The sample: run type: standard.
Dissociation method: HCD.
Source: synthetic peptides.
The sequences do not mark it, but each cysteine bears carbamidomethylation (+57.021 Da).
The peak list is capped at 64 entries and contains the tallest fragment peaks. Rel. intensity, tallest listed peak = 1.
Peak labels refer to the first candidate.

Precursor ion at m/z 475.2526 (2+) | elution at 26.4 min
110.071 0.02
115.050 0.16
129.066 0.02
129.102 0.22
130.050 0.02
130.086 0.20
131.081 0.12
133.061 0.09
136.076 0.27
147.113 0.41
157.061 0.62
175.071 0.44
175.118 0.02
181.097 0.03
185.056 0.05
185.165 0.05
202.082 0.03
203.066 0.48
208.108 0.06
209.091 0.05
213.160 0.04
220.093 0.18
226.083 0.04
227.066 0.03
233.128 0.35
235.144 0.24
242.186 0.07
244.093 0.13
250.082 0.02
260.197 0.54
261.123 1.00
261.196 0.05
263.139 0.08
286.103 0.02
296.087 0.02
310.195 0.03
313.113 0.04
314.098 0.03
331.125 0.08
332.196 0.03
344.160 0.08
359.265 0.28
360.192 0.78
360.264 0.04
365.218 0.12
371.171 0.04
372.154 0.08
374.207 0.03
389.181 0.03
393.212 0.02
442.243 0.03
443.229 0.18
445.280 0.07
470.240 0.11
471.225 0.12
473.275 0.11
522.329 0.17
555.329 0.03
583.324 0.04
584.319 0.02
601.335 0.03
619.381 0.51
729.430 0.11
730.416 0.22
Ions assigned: {"y1 +K": 147.113, "y2 +L": 260.197, "y3 +V": 359.265, "y4 +Y": 522.329, "y5 +P": 619.381, "y5++": 310.195, "b2 +SD": 203.066, "b3 +Q": 331.125, "y1-H2O": 129.102, "y1-NH3": 130.086, "y2-H2O": 242.186, "y6-NH3": 730.416, "b2-H2O": 185.056, "b3-H2O": 313.113, "b3-NH3": 314.098, "a2": 175.071, "int. PYV": 360.192, "int. QPY": 389.181, "int. PYVL": 473.275, "imm Y": 136.076}
Match: SDQPYVLK, 99%
Elemental formula: C43H68N10O14
Calculated mass: 948.4916 Da
Bond coverage: 6 of 7
Neutral mass: 948.491 Da
Stretches of unproven order: S1-D2